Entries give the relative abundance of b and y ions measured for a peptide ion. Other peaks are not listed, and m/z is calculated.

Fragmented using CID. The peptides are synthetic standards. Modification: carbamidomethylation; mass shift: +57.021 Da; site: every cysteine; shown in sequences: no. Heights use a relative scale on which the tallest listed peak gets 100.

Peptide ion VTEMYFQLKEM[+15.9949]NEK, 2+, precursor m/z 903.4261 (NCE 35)
330.166 / 8 b3+;
390.198 / 17 y3+;
461.206 / 8 b4+;
537.234 / 33 y4+;
624.270 / 17 b5+;
666.276 / 67 y5+;
673.326 / 25 y10++;
738.847 / 75 y11++;
771.338 / 42 b6+;
794.371 / 100 y6+;
803.368 / 33 y12++;
830.373 / 17 b13++;
853.892 / 25 y13++;
1012.481 / 33 b8+;
1035.514 / 42 y8+;
1182.582 / 100 y9+;
1269.618 / 33 b10+;
1345.646 / 42 y10+;
1416.654 / 8 b11+;
1476.686 / 8 y11+;
1659.739 / 17 b13+

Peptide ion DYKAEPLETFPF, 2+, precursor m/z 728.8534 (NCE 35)
263.139 / 53 y2+;
407.193 / 2 b3+;
410.207 / 8 y3+;
478.230 / 3 b4+;
511.255 / 4 y4+;
524.253 / 2 b9++;
589.808 / 8 y10++;
597.787 / 5 b10++;
607.272 / 66 b5+;
640.298 / 4 y5+;
646.314 / 12 b11++;
704.325 / 2 b6+;
817.409 / 7 b7+;
850.435 / 63 y7+;
946.452 / 18 b8+;
979.477 / 4 y8+;
1047.499 / 12 b9+;
1050.514 / 6 y9+;
1178.609 / 2 y10+;
1194.568 / 100 b10+

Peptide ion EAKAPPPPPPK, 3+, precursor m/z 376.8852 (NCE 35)
268.166 / 14 y5++;
297.666 / 14 b6++;
316.692 / 3 y6++;
341.218 / 11 y3+;
346.192 / 15 b7++;
365.218 / 5 y7++;
394.719 / 1 b8++;
438.271 / 100 y4+;
497.272 / 1 b5+;
535.324 / 58 y5+;
632.377 / 2 y6+

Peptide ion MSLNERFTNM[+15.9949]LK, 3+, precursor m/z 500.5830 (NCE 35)
219.080 / 3 b2+;
463.250 / 2 y7++;
527.771 / 2 y8++;
584.793 / 9 y9++;
641.335 / 48 y10++;
677.318 / 1 b11++;
684.851 / 100 y11++

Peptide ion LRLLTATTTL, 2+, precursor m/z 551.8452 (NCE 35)
233.150 / 22 y2+;
270.192 / 4 b2+;
334.197 / 12 y3+;
383.277 / 2 b3+;
385.250 / 2 b7++;
435.245 / 14 y4+;
486.298 / 33 b9++;
495.303 / 100 y9++;
496.361 / 21 b4+;
506.282 / 11 y5+;
597.408 / 14 b5+;
607.330 / 12 y6+;
668.445 / 33 b6+;
720.414 / 6 y7+;
769.493 / 41 b7+;
833.498 / 6 y8+;
870.541 / 53 b8+;
971.588 / 15 b9+;
989.599 / 5 y9+